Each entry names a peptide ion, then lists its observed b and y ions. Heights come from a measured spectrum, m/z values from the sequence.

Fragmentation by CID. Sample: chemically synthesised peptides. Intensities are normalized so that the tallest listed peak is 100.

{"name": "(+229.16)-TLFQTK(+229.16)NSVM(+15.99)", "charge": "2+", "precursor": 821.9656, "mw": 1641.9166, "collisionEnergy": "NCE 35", "mz": [444.302, 589.371, 591.370, 646.392, 689.908, 719.429, 739.443, 1199.629], "intensity": [6, 12, 6, 19, 38, 6, 100, 6], "ion": ["b2", "b6++", "b3", "b7++", "b8++", "b4", "b9++", "y8"]}

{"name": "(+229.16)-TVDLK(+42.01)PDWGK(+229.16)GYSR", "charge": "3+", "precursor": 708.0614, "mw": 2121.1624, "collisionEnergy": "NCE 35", "mz": [331.218, 425.214, 430.286, 448.761, 482.236, 541.801, 545.313, 599.314, 613.835, 642.345, 647.841, 658.397, 732.893, 789.435, 820.974, 828.503, 846.949, 849.485, 896.515, 925.556, 931.017, 974.533, 1040.583, 1082.594, 1294.674], "intensity": [4, 2, 3, 2, 23, 100, 31, 5, 2, 4, 16, 9, 4, 54, 4, 19, 4, 4, 10, 4, 2, 12, 36, 4, 5], "ion": ["b1", "y3", "b2", "y6++", "y4", "y7++", "b3", "y8++", "b8++", "b9++", "y9++", "b4", "y10++", "y11++", "b10++", "b5", "y12++", "b11++", "y6", "b6", "b12++", "b13++", "b7", "y7", "y9"]}

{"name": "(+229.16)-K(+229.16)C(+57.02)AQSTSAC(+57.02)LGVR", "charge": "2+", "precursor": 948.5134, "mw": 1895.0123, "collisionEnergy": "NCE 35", "mz": [331.209, 381.700, 432.224, 444.293, 567.821, 575.288, 587.428, 604.324, 611.337, 646.855, 655.303, 675.361, 726.871, 747.459, 762.393, 783.413, 811.923, 818.496, 861.458, 863.440, 1033.586, 1078.531, 1134.634, 1149.568, 1221.666, 1292.703, 1309.599, 1452.734, 1565.818, 1622.839, 1721.908], "intensity": [9, 1, 1, 11, 6, 3, 68, 19, 14, 22, 14, 16, 76, 16, 32, 29, 87, 30, 91, 33, 19, 28, 15, 34, 14, 32, 100, 19, 15, 20, 48], "ion": ["y3", "y7++", "y8++", "y4", "b6++", "y11++", "b1", "y5", "b7++", "b8++", "y12++", "y6", "b9++", "b2", "y7", "b10++", "b11++", "b3", "b12++", "y8", "b5", "y10", "b6", "y11", "b7", "b8", "y12", "b9", "b10", "b11", "b12"]}

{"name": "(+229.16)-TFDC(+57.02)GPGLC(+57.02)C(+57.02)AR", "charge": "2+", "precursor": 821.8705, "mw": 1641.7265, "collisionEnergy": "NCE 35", "mz": [331.218, 406.187, 478.286, 566.217, 593.313, 656.765, 679.301, 736.323, 753.344, 810.365, 833.376, 890.397, 964.440, 1050.428, 1077.524, 1165.455, 1237.554, 1312.523, 1397.585, 1468.622], "intensity": [7, 4, 6, 5, 100, 2, 3, 2, 9, 7, 8, 11, 7, 91, 11, 9, 6, 10, 2, 6], "ion": ["b1", "y3", "b2", "y4", "b3", "y11++", "y5", "y6", "b4", "b5", "y7", "y8", "b7", "y9", "b8", "y10", "b9", "y11", "b10", "b11"]}

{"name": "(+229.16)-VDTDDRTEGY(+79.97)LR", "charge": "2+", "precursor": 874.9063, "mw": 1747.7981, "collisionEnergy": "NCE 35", "mz": [288.203, 329.239, 444.266, 531.233, 545.313, 581.283, 588.254, 653.277, 660.340, 710.791, 717.297, 731.308, 775.367, 787.850, 818.344, 931.468, 974.445, 1032.516, 1089.472, 1161.558, 1204.499, 1218.580, 1305.547, 1420.574, 1461.610, 1574.694], "intensity": [2, 8, 75, 2, 7, 3, 36, 6, 100, 4, 5, 3, 90, 6, 74, 6, 73, 3, 77, 35, 2, 2, 50, 5, 3, 6], "ion": ["y2", "b1", "b2", "y3", "b3", "b8++", "y4", "y10++", "b4", "y11++", "y5", "b10++", "b5", "b11++", "y6", "b6", "y7", "b7", "y8", "b8", "y9", "b9", "y10", "y11", "b10", "b11"]}

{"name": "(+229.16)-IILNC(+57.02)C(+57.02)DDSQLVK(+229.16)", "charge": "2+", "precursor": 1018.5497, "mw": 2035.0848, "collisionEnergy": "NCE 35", "mz": [343.254, 376.276, 456.338, 475.344, 569.422, 588.428, 683.465, 716.487, 734.342, 803.519, 843.496, 847.426, 918.546, 1003.527, 1033.573, 1118.554, 1193.603, 1233.581, 1320.613, 1353.634, 1448.671, 1467.677, 1561.755, 1580.761, 1660.824, 1693.845], "intensity": [23, 44, 42, 20, 32, 18, 27, 8, 3, 100, 11, 4, 55, 5, 8, 52, 17, 84, 8, 21, 16, 42, 22, 36, 36, 29], "ion": ["b1", "y1", "b2", "y2", "b3", "y3", "b4", "y4", "y10++", "y5", "b5", "y12++", "y6", "b6", "y7", "b7", "y8", "b8", "b9", "y9", "b10", "y10", "b11", "y11", "b12", "y12"]}

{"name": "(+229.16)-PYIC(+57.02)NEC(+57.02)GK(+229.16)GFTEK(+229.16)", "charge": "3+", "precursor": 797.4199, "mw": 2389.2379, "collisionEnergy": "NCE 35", "mz": [376.276, 377.221, 490.286, 505.318, 584.361, 603.370, 606.366, 612.871, 692.887, 753.434, 757.408, 763.401, 790.902, 810.456, 814.429, 819.413, 877.444, 892.947, 894.445, 943.471, 950.987, 1006.487, 1007.992, 1032.518, 1166.517, 1167.714, 1223.539, 1224.735, 1384.766, 1627.851], "intensity": [100, 13, 67, 33, 20, 53, 47, 33, 67, 53, 60, 67, 33, 60, 53, 47, 20, 73, 60, 33, 67, 53, 80, 60, 13, 13, 13, 13, 7, 13], "ion": ["y1", "y4++", "b2", "y2", "y6++", "b3", "y3", "y7++", "y8++", "y4", "y9++", "b4", "b9++", "y5", "y10++", "b10++", "b5", "b11++", "y11++", "b12++", "y12++", "b6", "b13++", "y13++", "b7", "y6", "b8", "y7", "y8", "y10"]}